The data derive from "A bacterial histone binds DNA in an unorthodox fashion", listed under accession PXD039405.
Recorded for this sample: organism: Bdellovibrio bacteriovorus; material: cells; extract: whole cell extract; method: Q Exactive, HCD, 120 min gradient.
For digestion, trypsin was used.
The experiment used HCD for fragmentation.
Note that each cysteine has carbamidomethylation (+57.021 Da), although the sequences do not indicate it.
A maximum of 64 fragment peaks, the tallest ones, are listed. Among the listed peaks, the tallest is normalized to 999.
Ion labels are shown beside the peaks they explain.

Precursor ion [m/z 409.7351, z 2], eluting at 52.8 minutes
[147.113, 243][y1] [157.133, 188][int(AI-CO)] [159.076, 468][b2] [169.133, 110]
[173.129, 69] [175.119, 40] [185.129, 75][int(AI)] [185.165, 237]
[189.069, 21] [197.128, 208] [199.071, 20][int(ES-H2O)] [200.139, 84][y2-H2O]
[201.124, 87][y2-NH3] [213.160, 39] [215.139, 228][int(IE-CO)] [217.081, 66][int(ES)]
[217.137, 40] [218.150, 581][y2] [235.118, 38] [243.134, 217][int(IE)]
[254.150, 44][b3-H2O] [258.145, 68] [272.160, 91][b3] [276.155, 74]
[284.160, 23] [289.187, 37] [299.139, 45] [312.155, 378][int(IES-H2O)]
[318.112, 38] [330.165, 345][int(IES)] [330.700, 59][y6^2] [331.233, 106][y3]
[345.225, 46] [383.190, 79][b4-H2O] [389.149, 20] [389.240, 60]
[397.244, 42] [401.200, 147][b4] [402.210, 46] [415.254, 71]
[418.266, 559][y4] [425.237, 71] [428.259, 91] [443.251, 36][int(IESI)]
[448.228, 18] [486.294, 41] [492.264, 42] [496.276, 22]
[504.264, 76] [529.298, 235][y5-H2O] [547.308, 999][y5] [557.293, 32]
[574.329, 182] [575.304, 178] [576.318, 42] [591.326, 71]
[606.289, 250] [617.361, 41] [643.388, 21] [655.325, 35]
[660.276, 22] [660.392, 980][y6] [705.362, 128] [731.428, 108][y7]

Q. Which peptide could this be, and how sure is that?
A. SAIESIAK (confidence 0.99)

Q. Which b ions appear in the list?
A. b2, b3 and b4.

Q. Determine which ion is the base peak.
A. You are looking at y5 at m/z 547.308, which corresponds to the last 5 residues (ESIAK), charge 1+.

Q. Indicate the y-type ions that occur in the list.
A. y1, y2, y3, y4, y5, y6 and y7.

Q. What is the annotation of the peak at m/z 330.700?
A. Identity of m/z 330.700: y6^2 - the last 6 residues (IESIAK), charge 2+.